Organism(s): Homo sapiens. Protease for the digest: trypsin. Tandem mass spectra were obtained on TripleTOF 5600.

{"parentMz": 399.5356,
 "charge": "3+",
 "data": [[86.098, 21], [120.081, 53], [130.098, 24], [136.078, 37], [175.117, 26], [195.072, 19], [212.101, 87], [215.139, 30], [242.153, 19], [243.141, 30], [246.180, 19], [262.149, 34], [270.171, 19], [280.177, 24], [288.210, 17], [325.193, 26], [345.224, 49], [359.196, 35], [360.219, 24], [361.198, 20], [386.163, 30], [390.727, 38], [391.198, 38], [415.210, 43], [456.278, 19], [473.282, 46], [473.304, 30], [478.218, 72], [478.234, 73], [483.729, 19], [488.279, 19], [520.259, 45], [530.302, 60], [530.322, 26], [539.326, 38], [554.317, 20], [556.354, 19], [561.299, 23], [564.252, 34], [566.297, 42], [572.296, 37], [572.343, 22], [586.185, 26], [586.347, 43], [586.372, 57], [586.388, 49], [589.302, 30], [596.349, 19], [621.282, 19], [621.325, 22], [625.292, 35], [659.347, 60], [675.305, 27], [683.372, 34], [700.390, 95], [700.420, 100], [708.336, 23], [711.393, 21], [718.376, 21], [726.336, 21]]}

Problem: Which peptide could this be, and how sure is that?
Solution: NKVETFSESR (0.99)

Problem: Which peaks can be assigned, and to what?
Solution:
120.081  imm. F
175.117  y1+
243.141  b2+
262.149  y2+
325.193  b3-NH3+
391.198  y3+
478.218  y4+
572.296  b5+
625.292  y5+
708.336  y6-H2O+
726.336  y6+

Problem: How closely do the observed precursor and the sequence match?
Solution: Since the calculated m/z is 399.5350, the error works out to +1.4 ppm.

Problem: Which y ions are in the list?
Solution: y1, y2, y3, y4, y5 and y6.

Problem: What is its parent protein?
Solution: Centromere protein K (CENPK, Q9BS16), residues 148 to 157.